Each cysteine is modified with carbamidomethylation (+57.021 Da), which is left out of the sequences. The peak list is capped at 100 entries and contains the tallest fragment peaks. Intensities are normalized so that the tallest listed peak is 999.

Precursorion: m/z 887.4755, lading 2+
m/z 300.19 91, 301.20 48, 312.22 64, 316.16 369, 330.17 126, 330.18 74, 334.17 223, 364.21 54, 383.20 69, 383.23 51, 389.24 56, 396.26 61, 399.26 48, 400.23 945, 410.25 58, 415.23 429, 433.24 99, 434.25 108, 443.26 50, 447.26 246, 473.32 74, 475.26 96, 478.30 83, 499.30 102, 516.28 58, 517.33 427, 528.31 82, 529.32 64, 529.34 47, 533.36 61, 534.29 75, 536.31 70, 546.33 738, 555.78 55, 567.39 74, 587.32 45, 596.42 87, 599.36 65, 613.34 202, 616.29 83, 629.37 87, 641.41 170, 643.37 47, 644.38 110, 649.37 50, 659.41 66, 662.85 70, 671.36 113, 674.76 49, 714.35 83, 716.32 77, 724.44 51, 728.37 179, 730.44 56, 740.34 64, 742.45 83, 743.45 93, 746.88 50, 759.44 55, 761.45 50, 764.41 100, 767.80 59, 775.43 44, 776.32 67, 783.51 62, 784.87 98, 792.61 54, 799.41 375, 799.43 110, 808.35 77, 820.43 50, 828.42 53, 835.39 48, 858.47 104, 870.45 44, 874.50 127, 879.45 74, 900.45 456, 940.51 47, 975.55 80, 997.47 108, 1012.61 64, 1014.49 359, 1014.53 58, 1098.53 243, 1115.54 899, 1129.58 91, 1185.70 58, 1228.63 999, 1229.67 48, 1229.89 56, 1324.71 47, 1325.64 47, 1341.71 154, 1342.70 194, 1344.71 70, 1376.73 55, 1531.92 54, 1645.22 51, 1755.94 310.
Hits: {"VFSVIITNTADNVPQR": "99%"}
PTMs: none | Monoisotopic mass: 1772.9421 Da | Error: -3.2 ppm | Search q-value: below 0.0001 | Order not shown by the fragments: V1-F2, P14-R16
Explained peaks:
- internal SVI, 300.19
- b3-H2O, 316.16
- b3, 334.17
- y3-NH3, 383.20
- y3, 400.23
- b4-H2O, 415.23
- b4, 433.24
- internal FSVI, 447.26
- y4, 499.30
- b5, 546.33
- y5, 613.34
- b6-H2O, 641.41
- b6, 659.41
- y12-NH3^2, 662.85
- y12^2, 671.36
- y6, 728.37
- b7-H2O, 742.45
- y14^2, 764.41
- y7, 799.41
- b8, 874.50
- y8, 900.45
- b9, 975.55
- y9-NH3, 997.47
- y9, 1014.49
- y10-NH3, 1098.53
- y10, 1115.54
- y11, 1228.63
- y12, 1341.71
- y12 M+1, 1342.70

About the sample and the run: The protease used was trypsin. The data come from timsTOF Pro.